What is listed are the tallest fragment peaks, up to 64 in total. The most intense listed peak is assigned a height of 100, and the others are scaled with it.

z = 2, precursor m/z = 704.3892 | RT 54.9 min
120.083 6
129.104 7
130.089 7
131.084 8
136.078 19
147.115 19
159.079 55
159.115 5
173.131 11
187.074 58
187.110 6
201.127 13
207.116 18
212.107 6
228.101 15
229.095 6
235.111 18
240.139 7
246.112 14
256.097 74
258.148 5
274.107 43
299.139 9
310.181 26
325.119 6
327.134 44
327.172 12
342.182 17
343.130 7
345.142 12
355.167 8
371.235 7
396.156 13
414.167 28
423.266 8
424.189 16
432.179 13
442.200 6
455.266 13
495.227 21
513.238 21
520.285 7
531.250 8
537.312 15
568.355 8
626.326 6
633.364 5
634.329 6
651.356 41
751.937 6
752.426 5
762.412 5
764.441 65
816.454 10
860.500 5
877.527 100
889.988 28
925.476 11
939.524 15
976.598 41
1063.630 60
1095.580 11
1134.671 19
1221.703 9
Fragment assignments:
y1+ +K 147.115
y2+ +Y 310.181
y3+ +L 423.266
y4+ +N 537.312
y5+ +N 651.356
y6+ +L 764.441
y7+ +I 877.527
y8+ +V 976.598
y9+ +S 1063.630
y10+ +A 1134.671
y11+ +S 1221.703
b2+ +DA 187.074
b3+ +S 274.107
b4+ +A 345.142
b5+ +S 432.179
b6+ +V 531.250
y1-H2O+ 129.104
y1-NH3+ 130.089
y4-NH3+ 520.285
y5-NH3+ 634.329
y7-NH3+ 860.500
b3-H2O+ 256.097
b4-H2O+ 327.134
b5-H2O+ 414.167
b6-H2O+ 513.238
b7-H2O+ 626.326
a2+ 159.079
a3+ 246.112
int. SV-CO 159.115
int. SV 187.110
int. NN 229.095
int. ASV-H2O 240.139
int. ASV 258.148
int. LNN 342.182
int. ASVI 371.235
int. ILNN 455.266
imm Y 136.078
Matches:
* DASASVILNNLYK, secure
PTMs: none | Formula: C62H102N16O21 | Calculated monoisotopic mass: 1406.7405 Da | Precursor error: +16.5 ppm | Explained intensity: 75% | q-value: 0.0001 | Residues the ladder does not order: D1-A2

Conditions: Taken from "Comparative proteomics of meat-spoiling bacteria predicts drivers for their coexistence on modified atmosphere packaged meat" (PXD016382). Conditions of this sample: material: bacterial cells; medium: meat simulation medium; time: exponential growth phase. Cleavage enzyme: trypsin. Spectra were acquired by HCD fragmentation; the instrument was Q Exactive HF-X.